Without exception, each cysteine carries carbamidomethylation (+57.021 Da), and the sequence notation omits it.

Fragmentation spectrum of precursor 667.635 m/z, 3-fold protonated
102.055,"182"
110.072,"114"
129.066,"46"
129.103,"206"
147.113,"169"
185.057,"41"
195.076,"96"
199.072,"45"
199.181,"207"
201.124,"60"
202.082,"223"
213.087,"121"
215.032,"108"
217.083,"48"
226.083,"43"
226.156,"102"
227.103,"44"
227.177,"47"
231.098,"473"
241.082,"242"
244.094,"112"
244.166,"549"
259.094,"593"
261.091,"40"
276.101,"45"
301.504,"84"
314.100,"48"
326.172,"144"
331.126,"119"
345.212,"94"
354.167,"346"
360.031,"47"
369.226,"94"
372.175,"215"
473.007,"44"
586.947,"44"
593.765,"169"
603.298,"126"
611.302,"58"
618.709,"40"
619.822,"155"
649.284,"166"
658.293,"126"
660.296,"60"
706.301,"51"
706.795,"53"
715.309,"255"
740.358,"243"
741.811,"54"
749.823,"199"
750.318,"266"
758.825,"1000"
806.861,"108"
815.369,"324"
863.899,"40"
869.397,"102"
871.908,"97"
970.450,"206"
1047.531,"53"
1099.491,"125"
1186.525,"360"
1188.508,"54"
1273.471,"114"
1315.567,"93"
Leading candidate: EELLSNESETEHEETPK (confidence 99%)
Formula: C82H129N21O37
Calculated mass: 1999.8858 Da
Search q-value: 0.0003
Organism: Gallus gallus
Neutral mass: 1999.883 Da
Assigned peaks:
  102.055 a1
  110.072 H immonium
  129.103 y1-H2O
  147.113 y1
  199.072 internal ES-H2O
  199.181 internal LL-CO
  201.124 internal LS
  202.082 internal SN
  217.083 internal ES
  226.083 internal NE-H2O
  226.156 y2-H2O
  227.177 internal LL
  231.098 a2
  241.082 b2-H2O
  244.094 internal NE
  244.166 y2
  259.094 b2
  331.126 internal SNE
  345.212 y3
  354.167 b3-H2O
  372.175 b3
  593.765 y10++
  603.298 y5
  649.284 y11-H2O++
  658.293 y11++
  706.301 y12-H2O++
  706.795 y12-NH3++
  715.309 y12++
  740.358 y6
  749.823 y13-H2O++
  750.318 y13-NH3++
  758.825 y13++
  806.861 y14-NH3++
  869.397 y7
  871.908 y15++
  970.450 y8
  1099.491 y9
  1186.525 y10
  1315.567 y11

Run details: Sample details: organism: Gallus gallus; fraction: high-pH fraction 7. Digestion protease: trypsin. Mass spectrometer: Q Exactive. Fragmentation method: HCD.